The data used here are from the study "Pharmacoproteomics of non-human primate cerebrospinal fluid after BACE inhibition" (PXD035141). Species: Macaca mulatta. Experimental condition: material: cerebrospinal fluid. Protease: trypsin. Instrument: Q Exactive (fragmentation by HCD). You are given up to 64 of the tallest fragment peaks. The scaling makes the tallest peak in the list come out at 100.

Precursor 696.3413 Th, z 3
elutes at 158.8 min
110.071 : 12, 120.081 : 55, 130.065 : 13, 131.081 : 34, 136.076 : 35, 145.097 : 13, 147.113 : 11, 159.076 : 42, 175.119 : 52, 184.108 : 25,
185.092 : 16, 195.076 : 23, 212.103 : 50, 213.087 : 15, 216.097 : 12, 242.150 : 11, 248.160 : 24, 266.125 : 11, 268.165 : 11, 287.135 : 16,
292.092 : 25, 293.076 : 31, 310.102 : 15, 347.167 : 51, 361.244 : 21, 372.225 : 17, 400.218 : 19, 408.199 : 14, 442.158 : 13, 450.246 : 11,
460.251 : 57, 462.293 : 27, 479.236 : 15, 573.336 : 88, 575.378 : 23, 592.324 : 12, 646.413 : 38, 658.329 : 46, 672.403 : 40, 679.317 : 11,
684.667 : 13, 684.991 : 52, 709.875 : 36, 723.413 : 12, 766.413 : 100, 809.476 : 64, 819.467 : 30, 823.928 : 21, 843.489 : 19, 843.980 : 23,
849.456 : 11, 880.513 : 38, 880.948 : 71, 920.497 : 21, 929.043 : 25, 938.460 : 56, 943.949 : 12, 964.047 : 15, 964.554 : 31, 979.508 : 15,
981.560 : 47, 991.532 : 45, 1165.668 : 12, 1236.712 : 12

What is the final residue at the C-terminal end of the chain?
Arginine [R].

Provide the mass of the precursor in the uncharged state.
Subtract 1.00728 from the m/z and multiply the result by 3: 2086.002 Da.

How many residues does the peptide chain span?
It has 17 residues.

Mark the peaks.
  120.081 immonium F
  175.119 y1+
  184.108 a2+
  185.092 int PD-CO
  195.076 b2-NH3+
  212.103 b2+
  213.087 int PD
  310.102 b3-NH3+
  347.167 y3+
  442.158 int PDND
  460.251 y4+
  573.336 y5+
  658.329 y16+++
  672.403 y6+
  709.875 y11++
  766.413 y12++
  819.467 y7+
  823.928 y13++
  880.948 y14++
  938.460 y15++
  979.508 y8+

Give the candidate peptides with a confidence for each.
NPDNDIRPWC[+57.0215]FVLIGDR
Confidence in the match: 0.99
Alternative assignments: -
Looks chimeric with: ASAGLLGAHAAAITAYALTLTK, 3+, precursor 695.73. Ions: y1+ 147.113, b2+ 159.076, y2+ 248.160, b4+ 287.135, y3+ 361.244, b5+ 400.218, y4+ 462.293, y5+ 575.378, y6+ 646.413, y7+ 809.476, b10+ 849.456, y8+ 880.513, b11+ 920.497, y9+ 981.560, b12+ 991.532, y12+ 1236.712